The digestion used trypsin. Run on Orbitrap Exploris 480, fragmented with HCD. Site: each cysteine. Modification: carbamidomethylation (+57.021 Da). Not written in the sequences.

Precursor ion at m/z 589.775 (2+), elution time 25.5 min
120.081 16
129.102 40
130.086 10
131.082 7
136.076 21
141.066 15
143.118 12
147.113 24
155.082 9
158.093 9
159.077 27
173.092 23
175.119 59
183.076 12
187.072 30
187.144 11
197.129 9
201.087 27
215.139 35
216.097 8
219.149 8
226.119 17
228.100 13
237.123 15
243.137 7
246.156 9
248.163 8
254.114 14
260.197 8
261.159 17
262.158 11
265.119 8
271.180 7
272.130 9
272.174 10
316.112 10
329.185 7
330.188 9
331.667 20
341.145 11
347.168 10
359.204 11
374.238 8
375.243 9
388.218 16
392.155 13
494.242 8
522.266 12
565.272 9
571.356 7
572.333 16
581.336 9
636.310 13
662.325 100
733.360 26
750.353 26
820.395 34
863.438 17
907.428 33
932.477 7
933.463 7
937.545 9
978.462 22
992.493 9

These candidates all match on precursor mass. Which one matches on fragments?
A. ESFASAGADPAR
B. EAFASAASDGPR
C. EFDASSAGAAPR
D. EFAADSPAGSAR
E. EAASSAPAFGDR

Choice E (EAASSAPAFGDR). Matched b and y ions by option: 2 for A, 4 for B, 2 for C, 2 for D and 10 for E.

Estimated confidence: 0.99
Labelled peaks: y1 (175.119) | y3 (347.168) | y5 (565.272) | y6 (662.325) | y6^2+ (331.667) | y7 (733.360) | y8 (820.395) | y9 (907.428) | y10 (978.462) | b2 (201.087) | y1-NH3 (158.093) | b2-H2O (183.076) | b3-H2O (254.114) | b4-H2O (341.145) | a2 (173.092) | AS-CO internal (131.082) | AS-H2O internal (141.066) | AS internal (159.077) | Imm-F (120.081)